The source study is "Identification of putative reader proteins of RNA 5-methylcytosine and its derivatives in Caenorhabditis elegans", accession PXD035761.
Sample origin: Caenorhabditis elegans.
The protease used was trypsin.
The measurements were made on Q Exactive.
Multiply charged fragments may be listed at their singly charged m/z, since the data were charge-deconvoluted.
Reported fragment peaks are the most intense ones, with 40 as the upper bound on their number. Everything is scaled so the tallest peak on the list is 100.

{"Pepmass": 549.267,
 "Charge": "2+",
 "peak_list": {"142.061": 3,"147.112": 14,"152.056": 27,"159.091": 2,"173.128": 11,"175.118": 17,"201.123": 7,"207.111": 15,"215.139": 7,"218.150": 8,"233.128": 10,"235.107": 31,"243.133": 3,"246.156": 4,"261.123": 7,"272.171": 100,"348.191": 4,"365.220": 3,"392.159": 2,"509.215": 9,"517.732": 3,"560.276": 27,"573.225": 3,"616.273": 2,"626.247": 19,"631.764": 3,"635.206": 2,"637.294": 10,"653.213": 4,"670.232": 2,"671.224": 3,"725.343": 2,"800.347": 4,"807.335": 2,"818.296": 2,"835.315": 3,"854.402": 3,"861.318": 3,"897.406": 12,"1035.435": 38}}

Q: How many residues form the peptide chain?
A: 9 amino acid residues.

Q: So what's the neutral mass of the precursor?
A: M = (m/z − 1.00728) × 2 = 1096.519 Da.

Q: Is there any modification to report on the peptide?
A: None to report.

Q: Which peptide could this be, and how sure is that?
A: VTPYSYDPR
Confidence in the match: high

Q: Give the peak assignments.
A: a2 = 173.128 | y1 = 175.118 | b2 = 201.123 | y2 = 272.171 | int PYSYD = 626.247 | y5 = 637.294 | y6 = 800.347 | y7 = 897.406

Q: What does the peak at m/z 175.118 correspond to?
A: It is y1 at m/z 175.118: the last residue (R), charge 1+.

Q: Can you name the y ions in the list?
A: y1, y2, y5, y6 and y7.

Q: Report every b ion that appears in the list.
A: b2.